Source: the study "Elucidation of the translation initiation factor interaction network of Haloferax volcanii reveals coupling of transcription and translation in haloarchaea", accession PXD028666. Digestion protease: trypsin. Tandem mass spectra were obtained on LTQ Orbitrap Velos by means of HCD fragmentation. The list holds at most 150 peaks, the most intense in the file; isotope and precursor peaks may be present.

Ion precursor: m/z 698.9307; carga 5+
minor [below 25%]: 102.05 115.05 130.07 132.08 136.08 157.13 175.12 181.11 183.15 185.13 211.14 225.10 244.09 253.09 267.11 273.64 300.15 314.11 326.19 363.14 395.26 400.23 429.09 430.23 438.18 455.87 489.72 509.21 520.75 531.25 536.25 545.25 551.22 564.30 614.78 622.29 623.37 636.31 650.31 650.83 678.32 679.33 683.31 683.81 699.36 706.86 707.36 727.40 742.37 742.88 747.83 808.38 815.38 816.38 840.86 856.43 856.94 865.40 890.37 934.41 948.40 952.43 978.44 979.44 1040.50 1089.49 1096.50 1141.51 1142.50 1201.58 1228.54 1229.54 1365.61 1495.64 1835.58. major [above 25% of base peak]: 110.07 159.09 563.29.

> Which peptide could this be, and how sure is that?
HDQGALWGSHPILALDVWEHSYYHDYGPAR
Confidence: 99%

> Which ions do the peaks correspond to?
[(102.05, "Imm-E"), (110.07, "Imm-H"), (136.08, "Imm-Y"), (157.13, "int(AL-CO)"), (159.09, "Imm-W"), (175.12, "y1"), (183.15, "int(PI-CO)"), (185.13, "int(AL)"), (211.14, "int(PI)"), (225.10, "a2"), (244.09, "int(DQ)"), (253.09, "b2"), (267.11, "int(EH)"), (273.64, "y5-NH3 2+"), (300.15, "int(ALD)"), (326.19, "y3-NH3"), (363.14, "b3-H2O"), (400.23, "y4"), (438.18, "b4"), (455.87, "y11 3+"), (489.72, "y8 2+"), (509.21, "b5"), (536.25, "b10-H2O 2+"), (545.25, "b10 2+"), (551.22, "int(HSYY)"), (563.29, "y5"), (564.30, "y5 isotope"), (614.78, "y10 2+"), (622.29, "b6"), (650.31, "b12 2+"), (678.32, "y6"), (679.33, "y6 isotope"), (683.31, "y11 2+"), (683.81, "y11 2+ isotope"), (706.86, "b13 2+"), (707.36, "b13 2+ isotope"), (742.37, "b14 2+"), (747.83, "y12 2+"), (808.38, "b7"), (815.38, "y7"), (816.38, "y7 isotope"), (840.86, "y13 2+"), (856.43, "b16 2+"), (856.94, "b16 2+ isotope"), (865.40, "b8"), (934.41, "b9-H2O"), (952.43, "b9"), (978.44, "y8"), (979.44, "y8 isotope"), (1089.49, "b10"), (1096.50, "y18 2+"), (1141.51, "y9"), (1142.50, "y9 isotope"), (1201.58, "y20 2+"), (1228.54, "y10"), (1229.54, "y10 isotope"), (1365.61, "y11")]

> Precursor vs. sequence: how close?
The calculated value is m/z 698.9329, and the resulting error is -3.1 ppm.